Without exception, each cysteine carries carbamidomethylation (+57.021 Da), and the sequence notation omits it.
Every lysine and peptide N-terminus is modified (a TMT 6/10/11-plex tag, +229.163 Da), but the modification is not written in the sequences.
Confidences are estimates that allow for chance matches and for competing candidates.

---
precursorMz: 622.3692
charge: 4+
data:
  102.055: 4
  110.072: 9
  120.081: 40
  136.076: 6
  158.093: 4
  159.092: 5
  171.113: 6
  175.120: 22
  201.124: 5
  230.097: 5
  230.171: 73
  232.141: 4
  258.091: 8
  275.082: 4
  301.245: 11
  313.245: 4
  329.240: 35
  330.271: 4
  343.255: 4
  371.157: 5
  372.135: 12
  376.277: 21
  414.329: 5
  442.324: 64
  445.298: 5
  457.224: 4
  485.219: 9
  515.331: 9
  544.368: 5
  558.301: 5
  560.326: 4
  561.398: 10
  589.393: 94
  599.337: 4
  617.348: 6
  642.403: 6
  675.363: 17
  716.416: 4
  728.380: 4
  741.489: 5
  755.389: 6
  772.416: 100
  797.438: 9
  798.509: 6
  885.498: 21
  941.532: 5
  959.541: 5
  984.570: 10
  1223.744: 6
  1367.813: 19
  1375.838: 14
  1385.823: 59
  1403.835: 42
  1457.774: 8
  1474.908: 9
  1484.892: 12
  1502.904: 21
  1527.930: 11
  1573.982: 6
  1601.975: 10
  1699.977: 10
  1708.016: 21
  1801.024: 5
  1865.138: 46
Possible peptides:
- VIFPTGDSKVVLPCNLLR | confident
Modified residues: only the fixed ones; Molecular formula: C108[13C]8H194N26[15N]2O29S; Monoisotopic mass: 2485.4496 Da; Precursor error: -0.8 ppm; Bond coverage: 13 of 17; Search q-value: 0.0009; Protein: DNA-directed RNA polymerase II subunit RPB1 (POLR2A, P24928); Position in protein: 968-985
Peak identities:
| m/z | ion |
|---|---|
| 175.120 | y(1) +R |
| 515.331 | y(4) +NLL |
| 675.363 | y(5) +C |
| 772.416 | y(6) +P |
| 885.498 | y(7) +L |
| 984.570 | y(8) +V |
| 1527.930 | y(11) +SKV |
| 1699.977 | y(13) +GD |
| 1801.024 | y(14) +T |
| 329.240 | b(1) +V |
| 442.324 | b(2) +I |
| 589.393 | b(3) +F |
| 959.541 | b(7) |
| 1403.835 | b(9) +SK |
| 1502.904 | b(10) +V |
| 1601.975 | b(11) +V |
| 158.093 | y(1)-NH3 |
| 755.389 | y(6)-NH3 |
| 941.532 | b(7)-H2O |
| 1385.823 | b(9)-H2O |
| 1484.892 | b(10)-H2O |
| 301.245 | a(1) |
| 414.329 | a(2) |
| 561.398 | a(3) |
| 1375.838 | a(9) |
| 1474.908 | a(10) |
| 1573.982 | a(11) |
| 230.097 | int PC-CO |
| 258.091 | int PC |
| 275.082 | int CN |
| 371.157 | int PTGD |
| 372.135 | int PCN |
| 445.298 | int SK |
| 485.219 | int LPCN |
| 544.368 | int SKV |
| 560.326 | int DSK |
| 617.348 | int GDSK |
| 120.081 | Imm-F |
| 230.171 | cleaved tag |

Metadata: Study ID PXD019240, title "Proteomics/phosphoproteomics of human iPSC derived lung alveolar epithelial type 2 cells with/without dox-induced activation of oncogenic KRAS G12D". Organism(s): Homo sapiens. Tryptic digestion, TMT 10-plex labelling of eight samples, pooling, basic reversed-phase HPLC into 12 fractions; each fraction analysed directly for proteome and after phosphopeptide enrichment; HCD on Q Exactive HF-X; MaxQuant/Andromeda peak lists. Conditions of this sample: strain: iPSC line with NKX2-1 GFP and SFTPC tdTomato reporters; material: iPSC-derived alveolar epithelial type 2 cells; genotype: doxycycline-inducible KRAS G12D in AAVS1; extract: whole proteome; tmt mix: doxycycline vs vehicle. Enzymatic digestion was performed using trypsin. Acquisition was done on Q Exactive HF-X. Fragment m/z values are singly charged equivalents where a charge could be assigned, and as recorded otherwise.